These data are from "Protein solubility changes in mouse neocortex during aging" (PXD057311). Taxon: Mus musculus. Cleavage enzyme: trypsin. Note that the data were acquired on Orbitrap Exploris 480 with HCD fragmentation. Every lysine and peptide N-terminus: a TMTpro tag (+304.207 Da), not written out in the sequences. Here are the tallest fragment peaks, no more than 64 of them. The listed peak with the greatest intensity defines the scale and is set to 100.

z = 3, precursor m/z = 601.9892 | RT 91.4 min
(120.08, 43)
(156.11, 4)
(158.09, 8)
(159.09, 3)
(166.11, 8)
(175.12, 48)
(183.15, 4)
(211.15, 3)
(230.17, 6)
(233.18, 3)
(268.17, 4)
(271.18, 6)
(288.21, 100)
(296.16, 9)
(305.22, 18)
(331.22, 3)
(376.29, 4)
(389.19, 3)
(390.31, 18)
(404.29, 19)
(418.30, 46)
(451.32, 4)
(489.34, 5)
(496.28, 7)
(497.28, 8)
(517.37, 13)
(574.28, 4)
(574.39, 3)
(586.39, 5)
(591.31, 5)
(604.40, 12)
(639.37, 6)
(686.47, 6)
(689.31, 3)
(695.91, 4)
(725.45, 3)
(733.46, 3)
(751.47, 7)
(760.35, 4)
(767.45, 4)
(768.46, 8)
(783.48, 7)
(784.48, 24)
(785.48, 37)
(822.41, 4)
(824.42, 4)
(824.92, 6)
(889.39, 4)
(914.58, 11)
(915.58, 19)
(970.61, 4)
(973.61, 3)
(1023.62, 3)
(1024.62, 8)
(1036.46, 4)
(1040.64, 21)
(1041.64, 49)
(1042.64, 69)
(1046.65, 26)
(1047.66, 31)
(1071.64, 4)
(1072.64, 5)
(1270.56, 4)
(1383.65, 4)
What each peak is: 175.12: y1 +R | 331.22: y2 +R | 166.11: y2(2+) | 591.31: y4 +ME | 296.16: y4(2+) | 389.19: y6(2+) +AD | 404.29: b1 +V | 517.37: b2 +L | 604.40: b3 +S | 751.47: b4 +F | 158.09: y1-NH3 | 574.28: y4-NH3 | 689.31: y5-NH3 | 760.35: y6-NH3 | 889.39: y7-NH3 | 1036.46: y8-NH3 | 1270.56: y10-NH3 | 1383.65: y11-NH3 | 586.39: b3-H2O | 733.46: b4-H2O | 376.29: a1 | 120.08: imm(F) | 305.22: intact tag
Sequence: VLSFFEADMERR
Posterior probability: 99%
Competing matches: none in contention
PTMs: only the fixed ones
Backbone bonds with an ion: 8 of 11
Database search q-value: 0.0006
Neutral mass: 1802.946 Da
Stretches of unproven order: F5-E6, A7-D8, M9-E10